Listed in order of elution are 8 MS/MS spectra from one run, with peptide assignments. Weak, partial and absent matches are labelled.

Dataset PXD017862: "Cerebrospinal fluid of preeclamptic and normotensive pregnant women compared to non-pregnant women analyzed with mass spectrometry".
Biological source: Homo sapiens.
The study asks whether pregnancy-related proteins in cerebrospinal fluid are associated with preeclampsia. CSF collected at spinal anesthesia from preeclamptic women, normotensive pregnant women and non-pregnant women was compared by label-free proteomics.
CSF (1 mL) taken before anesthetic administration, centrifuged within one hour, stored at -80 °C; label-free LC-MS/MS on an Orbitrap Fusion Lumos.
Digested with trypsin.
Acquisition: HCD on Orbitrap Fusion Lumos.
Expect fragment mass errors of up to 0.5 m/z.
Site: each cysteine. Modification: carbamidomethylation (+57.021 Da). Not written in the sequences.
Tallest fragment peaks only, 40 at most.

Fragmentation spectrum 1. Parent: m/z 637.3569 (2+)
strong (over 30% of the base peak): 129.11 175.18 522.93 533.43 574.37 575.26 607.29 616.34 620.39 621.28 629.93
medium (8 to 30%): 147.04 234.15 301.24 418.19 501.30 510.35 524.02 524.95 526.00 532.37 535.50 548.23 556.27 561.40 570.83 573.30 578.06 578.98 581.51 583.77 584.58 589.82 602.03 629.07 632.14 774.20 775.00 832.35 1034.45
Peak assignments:
m/z 129.11: y1-H2O
m/z 147.04: y1
m/z 418.19: y4
m/z 533.43: y5
m/z 774.20: y7
Possible sequences:
1. Q(+0.98)LGSILQDSLAK: 25%
2. VSSFTGPVPRAR: 5%

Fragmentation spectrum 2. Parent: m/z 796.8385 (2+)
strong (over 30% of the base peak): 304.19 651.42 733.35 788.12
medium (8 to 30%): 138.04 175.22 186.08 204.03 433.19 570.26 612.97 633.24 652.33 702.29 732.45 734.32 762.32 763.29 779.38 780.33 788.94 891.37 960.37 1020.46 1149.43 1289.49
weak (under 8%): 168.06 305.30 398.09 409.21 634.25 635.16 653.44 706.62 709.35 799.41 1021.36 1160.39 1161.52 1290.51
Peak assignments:
m/z 175.22: y1
m/z 304.19: y2
m/z 433.19: y3
m/z 633.24: y5
m/z 634.25: y5 isotope
m/z 702.29: b6
m/z 732.45: y12++
m/z 762.32: y6
m/z 788.12: parent-H2O++
m/z 891.37: y7
m/z 960.37: b8
m/z 1020.46: y8
m/z 1021.36: y8 isotope
m/z 1149.43: y9
m/z 1160.39: b10
m/z 1289.49: b11
m/z 1290.51: b11 isotope
Possible sequences:
1. ESAREEEEAEQ(+0.98)ER: 99%
Mods: deamidation on Q11

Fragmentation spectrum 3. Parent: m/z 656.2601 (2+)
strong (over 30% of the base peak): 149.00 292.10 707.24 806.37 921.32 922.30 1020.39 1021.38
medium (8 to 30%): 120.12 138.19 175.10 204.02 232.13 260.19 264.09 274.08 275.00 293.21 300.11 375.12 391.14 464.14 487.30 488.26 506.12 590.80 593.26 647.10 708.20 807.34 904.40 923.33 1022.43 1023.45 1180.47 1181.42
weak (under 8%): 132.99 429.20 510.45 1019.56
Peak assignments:
m/z 175.10: y1
m/z 264.09: a2
m/z 274.08: b2-H2O
m/z 275.00: b2-NH3
m/z 292.10: b2
m/z 391.14: b3
m/z 464.14: y3
m/z 488.26: b4-H2O
m/z 506.12: b4
m/z 590.80: y9++
m/z 593.26: y4
m/z 647.10: parent-H2O++
m/z 707.24: y5
m/z 708.20: y5 isotope
m/z 806.37: y6
m/z 807.34: y6 isotope
m/z 904.40: y7-NH3
m/z 921.32: y7
m/z 922.30: y7 isotope
m/z 1020.39: y8
m/z 1021.38: y8 isotope
m/z 1180.47: y9
m/z 1181.42: y9 isotope
Possible sequences:
1. MCVDVNECQ(+0.98)R: 98%
Mods: deamidation on Q9

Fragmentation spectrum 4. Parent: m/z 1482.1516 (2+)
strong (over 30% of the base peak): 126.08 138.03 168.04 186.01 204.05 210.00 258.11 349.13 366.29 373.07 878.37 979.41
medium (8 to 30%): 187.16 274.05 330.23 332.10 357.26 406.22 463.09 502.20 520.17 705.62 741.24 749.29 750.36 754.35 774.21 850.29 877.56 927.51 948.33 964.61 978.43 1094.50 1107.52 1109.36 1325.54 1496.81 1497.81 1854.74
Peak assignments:
m/z 258.11: b3
m/z 357.26: b4
m/z 373.07: y3
m/z 502.20: y4 or b5-H2O
m/z 520.17: b5
m/z 705.62: b7
m/z 749.29: y6
m/z 750.36: y6 isotope
m/z 850.29: b8-H2O
m/z 877.56: y7
m/z 927.51: y16++
m/z 964.61: b10-H2O
m/z 978.43: y8
m/z 1107.52: y9
m/z 1325.54: y11
Possible sequences:
1. SVAVYGQYGGQPCVGN(+0.98)AFETQSCEPTR: 70%
2. SVAVYGQYGGQ(+0.98)PCVGNAFETQSCEPTR: 20%
Same sequence; the site is what is uncertain.

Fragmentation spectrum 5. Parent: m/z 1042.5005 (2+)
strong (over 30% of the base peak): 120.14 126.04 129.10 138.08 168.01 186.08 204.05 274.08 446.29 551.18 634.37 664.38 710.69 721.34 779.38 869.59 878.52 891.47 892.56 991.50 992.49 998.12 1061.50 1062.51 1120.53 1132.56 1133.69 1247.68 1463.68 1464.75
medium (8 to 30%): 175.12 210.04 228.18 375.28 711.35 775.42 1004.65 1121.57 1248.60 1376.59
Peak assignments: no ion series assigned
Possible sequences: not identified

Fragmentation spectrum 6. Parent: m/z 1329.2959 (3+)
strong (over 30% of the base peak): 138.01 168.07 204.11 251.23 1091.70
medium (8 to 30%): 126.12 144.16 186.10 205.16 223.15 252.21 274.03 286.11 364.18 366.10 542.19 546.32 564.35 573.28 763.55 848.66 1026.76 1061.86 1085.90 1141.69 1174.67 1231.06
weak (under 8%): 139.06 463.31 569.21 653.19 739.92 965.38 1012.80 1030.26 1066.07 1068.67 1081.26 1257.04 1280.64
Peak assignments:
m/z 126.12: b2++
m/z 223.15: a2
m/z 251.23: b2
m/z 364.18: b3
m/z 463.31: b4
m/z 546.32: b5-H2O
m/z 564.35: b5
m/z 573.28: y4-H2O
m/z 739.92: y11++
m/z 763.55: b14++
m/z 848.66: b16++
m/z 965.38: b9
m/z 1030.26: y17++
m/z 1141.69: y30+++
m/z 1174.67: y20++
m/z 1231.06: y21++
m/z 1280.64: b12
Possible sequences:
1. HLIVTPSGCGEQ(+0.98)NMIGMTPTVIAVHYLDETEQ(+0.98)WEK: 45%
2. HLIVTPSGCGEQNMIGMTPTVIAVHYLDETEQ(+0.98)WEK picked at isotope +1: 20%
3. HLIVTPSGCGEQ(+0.98)NMIGMTPTVIAVHYLDETEQWEK picked at isotope +1: 10%
4. HLIVTPSGCGEQN(+0.98)MIGMTPTVIAVHYLDETEQ(+0.98)WEK: 5%

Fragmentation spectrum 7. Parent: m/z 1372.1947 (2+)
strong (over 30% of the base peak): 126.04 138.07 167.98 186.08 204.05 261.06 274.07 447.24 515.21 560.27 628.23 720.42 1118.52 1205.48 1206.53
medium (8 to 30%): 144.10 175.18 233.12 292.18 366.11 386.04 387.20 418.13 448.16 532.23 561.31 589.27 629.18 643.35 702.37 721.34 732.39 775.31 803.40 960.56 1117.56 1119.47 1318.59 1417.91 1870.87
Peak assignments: no ion series assigned
Possible sequences: none found

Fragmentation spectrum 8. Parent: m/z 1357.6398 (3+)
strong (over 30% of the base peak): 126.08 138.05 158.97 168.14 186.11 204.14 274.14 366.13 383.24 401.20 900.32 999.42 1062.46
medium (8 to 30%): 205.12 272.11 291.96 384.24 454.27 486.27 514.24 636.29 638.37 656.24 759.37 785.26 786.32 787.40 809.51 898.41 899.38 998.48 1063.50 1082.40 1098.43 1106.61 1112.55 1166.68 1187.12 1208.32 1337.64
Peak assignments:
m/z 158.97: Imm-W
m/z 186.11: y3++
m/z 383.24: b3-H2O
m/z 384.24: b3-H2O isotope
m/z 401.20: b3
m/z 486.27: y4
m/z 514.24: b4
m/z 809.51: y6
m/z 1062.46: y9
m/z 1063.50: y9 isotope
m/z 1082.40: b10
m/z 1098.43: y18-NH3++ or y18-H2O++
m/z 1337.64: y11
Possible sequences:
1. LTWIPGDANNSPITDYVVQFEEDQFQPGVWHDHSK picked at isotope +1: 90%
Mods: none